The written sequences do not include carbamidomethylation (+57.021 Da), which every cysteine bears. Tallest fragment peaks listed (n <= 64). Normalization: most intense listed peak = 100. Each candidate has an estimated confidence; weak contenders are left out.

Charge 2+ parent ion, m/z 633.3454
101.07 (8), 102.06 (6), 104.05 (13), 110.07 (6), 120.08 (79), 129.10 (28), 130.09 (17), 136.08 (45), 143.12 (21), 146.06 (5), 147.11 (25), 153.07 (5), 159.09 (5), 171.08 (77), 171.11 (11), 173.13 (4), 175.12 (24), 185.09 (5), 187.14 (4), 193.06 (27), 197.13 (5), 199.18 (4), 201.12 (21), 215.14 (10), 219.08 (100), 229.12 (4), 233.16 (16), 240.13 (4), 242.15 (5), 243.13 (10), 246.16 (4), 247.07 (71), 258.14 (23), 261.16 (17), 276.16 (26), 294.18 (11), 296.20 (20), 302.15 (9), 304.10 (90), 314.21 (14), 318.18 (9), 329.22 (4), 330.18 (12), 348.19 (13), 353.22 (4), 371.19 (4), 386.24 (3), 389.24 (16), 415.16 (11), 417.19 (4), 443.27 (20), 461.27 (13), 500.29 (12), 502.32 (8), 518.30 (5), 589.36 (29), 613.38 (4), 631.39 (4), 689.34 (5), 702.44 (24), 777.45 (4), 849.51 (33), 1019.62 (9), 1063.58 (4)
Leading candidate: DMGLFLSLIEK, 99%
Monoisotopic mass: 1264.6737 Da
Mass error: +2.0 ppm
Backbone bonds with an ion: 9 of 10
Protein's organism: Homo sapiens
Order not fixed by the main ion series: D1-M2
Explained peaks: 102.06 -> imm. E | 104.05 -> imm. M | 120.08 -> imm. F | 129.10 -> y1-H2O | 130.09 -> y1-NH3 | 143.12 -> int GL-CO | 147.11 -> y1 | 171.11 -> int GL | 173.13 -> int LS-CO | 201.12 -> int LS | 215.14 -> int IE-CO | 219.08 -> a2 | 233.16 -> int LF-CO | 243.13 -> int IE | 247.07 -> b2 | 258.14 -> y2-H2O | 261.16 -> int LF | 276.16 -> y2 | 296.20 -> int LSL-H2O | 302.15 -> int MGL | 304.10 -> b3 | 314.21 -> int LSL | 318.18 -> int GLF | 330.18 -> int FLS-H2O | 348.19 -> int FLS | 389.24 -> y3 | 417.19 -> b4 | 461.27 -> int LFLS | 502.32 -> y4 | 589.36 -> y5 | 702.44 -> y6 | 849.51 -> y7 | 1019.62 -> y9

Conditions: In terms of species, the sample is from Homo sapiens. Conditions of this sample: material: ejaculated spermatozoa. Proteins were digested with trypsin. Fragmentation by HCD.